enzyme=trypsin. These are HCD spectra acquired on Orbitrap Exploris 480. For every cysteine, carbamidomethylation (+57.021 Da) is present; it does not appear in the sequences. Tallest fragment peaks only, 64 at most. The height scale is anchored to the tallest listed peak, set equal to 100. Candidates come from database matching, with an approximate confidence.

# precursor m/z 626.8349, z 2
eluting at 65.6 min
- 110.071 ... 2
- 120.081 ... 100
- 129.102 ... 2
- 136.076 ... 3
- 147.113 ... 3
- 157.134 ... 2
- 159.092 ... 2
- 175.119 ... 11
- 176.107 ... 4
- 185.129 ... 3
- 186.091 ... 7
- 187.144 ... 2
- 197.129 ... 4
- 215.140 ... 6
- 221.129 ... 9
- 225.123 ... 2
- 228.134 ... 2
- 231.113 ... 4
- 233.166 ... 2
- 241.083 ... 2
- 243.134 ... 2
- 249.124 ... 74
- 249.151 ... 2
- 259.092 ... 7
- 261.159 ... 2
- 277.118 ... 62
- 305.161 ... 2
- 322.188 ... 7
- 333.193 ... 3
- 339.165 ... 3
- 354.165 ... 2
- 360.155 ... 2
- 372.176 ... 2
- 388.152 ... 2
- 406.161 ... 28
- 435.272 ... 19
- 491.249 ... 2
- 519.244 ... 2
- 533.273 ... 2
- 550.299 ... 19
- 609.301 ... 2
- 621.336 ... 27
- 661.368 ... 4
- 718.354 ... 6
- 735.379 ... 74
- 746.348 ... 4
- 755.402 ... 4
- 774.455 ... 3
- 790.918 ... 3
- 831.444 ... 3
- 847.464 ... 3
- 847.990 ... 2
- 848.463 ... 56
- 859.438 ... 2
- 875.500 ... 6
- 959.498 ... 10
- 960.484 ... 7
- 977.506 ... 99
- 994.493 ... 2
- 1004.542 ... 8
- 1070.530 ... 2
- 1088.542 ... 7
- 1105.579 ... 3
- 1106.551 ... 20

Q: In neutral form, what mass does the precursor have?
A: That works out to 1251.655 Da: (m/z − 1.00728) × 2.

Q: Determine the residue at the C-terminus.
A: Lysine, written K.

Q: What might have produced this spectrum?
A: FTETLTNIWK
Match probability: 0.99

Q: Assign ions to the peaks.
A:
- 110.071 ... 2 [n/a]
- 120.081 ... 100 [F immonium]
- 129.102 ... 2 [y1-H2O]
- 136.076 ... 3 [n/a]
- 147.113 ... 3 [y1]
- 157.134 ... 2 [n/a]
- 159.092 ... 2 [W immonium]
- 175.119 ... 11 [n/a]
- 176.107 ... 4 [n/a]
- 185.129 ... 3 [n/a]
- 186.091 ... 7 [n/a]
- 187.144 ... 2 [n/a]
- 197.129 ... 4 [n/a]
- 215.140 ... 6 [n/a]
- 221.129 ... 9 [a2]
- 225.123 ... 2 [n/a]
- 228.134 ... 2 [n/a]
- 231.113 ... 4 [b2-H2O]
- 233.166 ... 2 [n/a]
- 241.083 ... 2 [n/a]
- 243.134 ... 2 [n/a]
- 249.124 ... 74 [b2]
- 249.151 ... 2 [n/a]
- 259.092 ... 7 [n/a]
- 261.159 ... 2 [n/a]
- 277.118 ... 62 [n/a]
- 305.161 ... 2 [n/a]
- 322.188 ... 7 [n/a]
- 333.193 ... 3 [y2]
- 339.165 ... 3 [n/a]
- 354.165 ... 2 [n/a]
- 360.155 ... 2 [b3-H2O]
- 372.176 ... 2 [n/a]
- 388.152 ... 2 [n/a]
- 406.161 ... 28 [n/a]
- 435.272 ... 19 [n/a]
- 491.249 ... 2 [n/a]
- 519.244 ... 2 [n/a]
- 533.273 ... 2 [n/a]
- 550.299 ... 19 [n/a]
- 609.301 ... 2 [n/a]
- 621.336 ... 27 [n/a]
- 661.368 ... 4 [y5]
- 718.354 ... 6 [n/a]
- 735.379 ... 74 [n/a]
- 746.348 ... 4 [n/a]
- 755.402 ... 4 [n/a]
- 774.455 ... 3 [y6]
- 790.918 ... 3 [n/a]
- 831.444 ... 3 [n/a]
- 847.464 ... 3 [n/a]
- 847.990 ... 2 [n/a]
- 848.463 ... 56 [n/a]
- 859.438 ... 2 [n/a]
- 875.500 ... 6 [y7]
- 959.498 ... 10 [n/a]
- 960.484 ... 7 [n/a]
- 977.506 ... 99 [n/a]
- 994.493 ... 2 [n/a]
- 1004.542 ... 8 [y8]
- 1070.530 ... 2 [n/a]
- 1088.542 ... 7 [b9-H2O]
- 1105.579 ... 3 [y9]
- 1106.551 ... 20 [b9]
Looks chimeric with: FEELNADLFR (2+, m/z 627.31): y1 175.119, b2 277.118, y2 322.188, b3 406.161, y3 435.272, b4 519.244, y4 550.299, y5 621.336, y6 735.379, y7 848.463, y8 977.506